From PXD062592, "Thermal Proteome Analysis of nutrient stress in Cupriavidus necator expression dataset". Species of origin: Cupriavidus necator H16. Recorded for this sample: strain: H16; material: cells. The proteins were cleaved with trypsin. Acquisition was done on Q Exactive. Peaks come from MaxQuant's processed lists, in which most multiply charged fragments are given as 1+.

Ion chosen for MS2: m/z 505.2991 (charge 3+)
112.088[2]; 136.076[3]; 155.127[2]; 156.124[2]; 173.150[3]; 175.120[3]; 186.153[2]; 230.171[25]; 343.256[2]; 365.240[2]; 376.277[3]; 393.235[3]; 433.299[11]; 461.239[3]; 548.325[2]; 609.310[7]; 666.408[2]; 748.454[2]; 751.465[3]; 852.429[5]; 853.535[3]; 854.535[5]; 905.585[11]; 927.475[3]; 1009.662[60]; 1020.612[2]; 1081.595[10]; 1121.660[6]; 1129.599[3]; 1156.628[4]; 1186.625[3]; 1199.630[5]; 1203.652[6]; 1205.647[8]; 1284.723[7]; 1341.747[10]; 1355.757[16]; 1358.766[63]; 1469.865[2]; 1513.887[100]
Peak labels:
376.277 y1+
433.299 y2+
548.325 y3+
905.585 y4+
1020.612 y5+
1121.660 y6+
393.235 b1+
609.310 b3+
1081.595 b5+
365.240 a1+
1513.887 parent+
136.076 imm(Y)
230.171 cleaved tag
Proposed sequence: (tmt)-YTDK(tmt)DGK(tmt)
How sure: 90%
Modifications: a TMT 6/10/11-plex tag on the N-terminus, a TMT 6/10/11-plex tag on K4 and a TMT 6/10/11-plex tag on K7 | Elemental formula: C59[13C]12H115N12[15N]3O20 | Monoisotopic mass: 1512.8756 Da | Error: -0.1 ppm | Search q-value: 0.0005 | From protein: Dihydrolipoyl dehydrogenase (odhL, P52992) | Stretches of unproven order: none